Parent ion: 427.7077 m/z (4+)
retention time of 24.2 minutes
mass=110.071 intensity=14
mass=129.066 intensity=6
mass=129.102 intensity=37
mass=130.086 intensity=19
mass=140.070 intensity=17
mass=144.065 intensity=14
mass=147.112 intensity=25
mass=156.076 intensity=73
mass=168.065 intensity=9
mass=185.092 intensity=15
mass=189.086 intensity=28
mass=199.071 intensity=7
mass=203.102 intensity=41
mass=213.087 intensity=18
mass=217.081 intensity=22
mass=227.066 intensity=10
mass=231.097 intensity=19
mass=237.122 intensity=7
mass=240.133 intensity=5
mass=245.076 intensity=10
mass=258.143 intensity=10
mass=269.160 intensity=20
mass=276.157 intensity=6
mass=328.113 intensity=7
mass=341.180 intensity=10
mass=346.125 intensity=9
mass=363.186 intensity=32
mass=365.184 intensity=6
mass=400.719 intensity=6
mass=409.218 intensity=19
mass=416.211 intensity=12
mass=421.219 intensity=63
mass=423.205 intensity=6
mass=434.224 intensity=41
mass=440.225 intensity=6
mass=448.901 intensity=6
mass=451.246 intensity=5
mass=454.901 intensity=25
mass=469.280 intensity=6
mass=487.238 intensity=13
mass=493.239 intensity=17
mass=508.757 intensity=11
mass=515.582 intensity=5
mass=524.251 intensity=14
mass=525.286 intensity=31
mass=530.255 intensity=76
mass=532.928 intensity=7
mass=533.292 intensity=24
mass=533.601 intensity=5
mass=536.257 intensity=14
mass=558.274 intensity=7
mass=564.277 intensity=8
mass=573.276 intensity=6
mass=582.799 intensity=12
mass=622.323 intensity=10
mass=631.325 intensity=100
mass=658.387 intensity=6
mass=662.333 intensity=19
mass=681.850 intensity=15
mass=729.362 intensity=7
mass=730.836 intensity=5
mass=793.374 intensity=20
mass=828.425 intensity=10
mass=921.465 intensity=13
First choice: TEDTPDKKMEVASEK, 99%
Modifications: none
Error: -0.9 ppm
Cleavages seen: 14 of 14
Source protein: Nuclear pore complex protein Nup50 (NUP50, Q9UKX7)
Residues: 243-257
Taxon: Homo sapiens
Measured neutral mass: 1706.802 Da
Residues the ladder does not order: none
Explained peaks: 147.112 [y1 +K] | 276.157 [y2 +E] | 363.186 [y3 +S] | 434.224 [y4 +A] | 533.292 [y5 +V] | 662.333 [y6 +E] | 793.374 [y7 +M] | 921.465 [y8 +K] | 525.286 [y9(2+) +K] | 582.799 [y10(2+) +D] | 631.325 [y11(2+) +P] | 421.219 [y11(3+)] | 681.850 [y12(2+) +T] | 454.901 [y12(3+)] | 493.239 [y13(3+) +D] | 536.257 [y14(3+) +E] | 231.097 [b2 +TE] | 346.125 [b3 +D] | 129.102 [y1-18] | 130.086 [y1-17] | 258.143 [y2-18] | 416.211 [y4-18] | 622.323 [y11-18(2+)] | 213.087 [b2-18] | 328.113 [b3-18] | 203.102 [a2] | 423.205 [precursor-18(4+)] | 189.086 [internal DT-28] | 199.071 [internal DT-18] | 217.081 [internal DT] | 227.066 [internal ED-18] | 245.076 [internal ED] | 341.180 [internal PDK] | 729.362 [internal PDKKME]

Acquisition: The analysed material came from Homo sapiens. The protease used was trypsin. Fragmentation was carried out by HCD.